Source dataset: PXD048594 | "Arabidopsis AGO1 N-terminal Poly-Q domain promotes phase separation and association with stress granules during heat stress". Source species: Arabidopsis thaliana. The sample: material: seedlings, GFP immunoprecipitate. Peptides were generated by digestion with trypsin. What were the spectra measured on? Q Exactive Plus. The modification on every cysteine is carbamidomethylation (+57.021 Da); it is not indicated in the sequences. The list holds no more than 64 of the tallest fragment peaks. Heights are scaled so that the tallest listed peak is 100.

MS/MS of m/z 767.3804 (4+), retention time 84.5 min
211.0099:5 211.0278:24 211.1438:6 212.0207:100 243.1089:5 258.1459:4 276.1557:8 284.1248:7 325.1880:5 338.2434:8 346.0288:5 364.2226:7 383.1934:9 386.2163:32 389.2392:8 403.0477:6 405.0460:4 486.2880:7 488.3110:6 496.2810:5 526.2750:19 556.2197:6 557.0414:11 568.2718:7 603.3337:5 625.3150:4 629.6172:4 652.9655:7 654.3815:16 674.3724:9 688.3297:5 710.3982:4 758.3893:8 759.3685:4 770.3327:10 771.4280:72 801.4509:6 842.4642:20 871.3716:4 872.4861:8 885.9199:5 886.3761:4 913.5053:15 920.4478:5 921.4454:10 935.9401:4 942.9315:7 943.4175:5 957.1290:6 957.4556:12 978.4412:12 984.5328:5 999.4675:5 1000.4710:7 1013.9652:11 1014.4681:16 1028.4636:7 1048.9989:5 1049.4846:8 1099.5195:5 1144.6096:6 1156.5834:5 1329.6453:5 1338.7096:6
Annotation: 276.1557 y2 +EK; 389.2392 y3 +I; 488.3110 y4 +V; 603.3337 y5 +D; 674.3724 y6 +A; 771.4280 y7 +P; 386.2163 y7++; 842.4642 y8 +A; 913.5053 y9 +A; 984.5328 y10 +A; 1156.5834 y12 +GD; 258.1459 y2-H2O; 284.1248 internal PAD; 325.1880 internal PIN; 383.1934 internal PADV; 496.2810 internal PADVI; 568.2718 internal PINQD
Best candidate: VVPINQDSDTKPKEETEGDAAAPADVIEK
ID confidence: probable, 90%
Mods: none | Theoretical neutral mass: 3065.5041 Da | Share of listed intensity explained: 34% | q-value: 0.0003 | Order not shown by the fragments: V1-E17, G18-D19, E28-K29